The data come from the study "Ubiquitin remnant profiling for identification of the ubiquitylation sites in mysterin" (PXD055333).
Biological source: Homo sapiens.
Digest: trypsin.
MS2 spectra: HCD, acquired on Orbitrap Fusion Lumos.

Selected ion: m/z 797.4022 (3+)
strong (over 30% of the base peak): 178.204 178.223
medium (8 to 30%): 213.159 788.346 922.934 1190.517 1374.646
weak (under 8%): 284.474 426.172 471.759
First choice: IVYVAPMK(+114.04)ALAAEMTDYFSR
Match probability: 0.90
Modifications: a diglycine remnant of ubiquitin on K8; Calculated mass: 2389.1810 Da; Matched intensity: 24%; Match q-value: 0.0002; Protein: Activating signal cointegrator 1 complex subunit 3 (ASCC3, Q8N3C0); Protein positions: 533-552
Identified fragments:
* 213.159 = b2
* 788.346 = y6
* 922.934 = y15++
* 1190.517 = y10
* 1374.646 = y12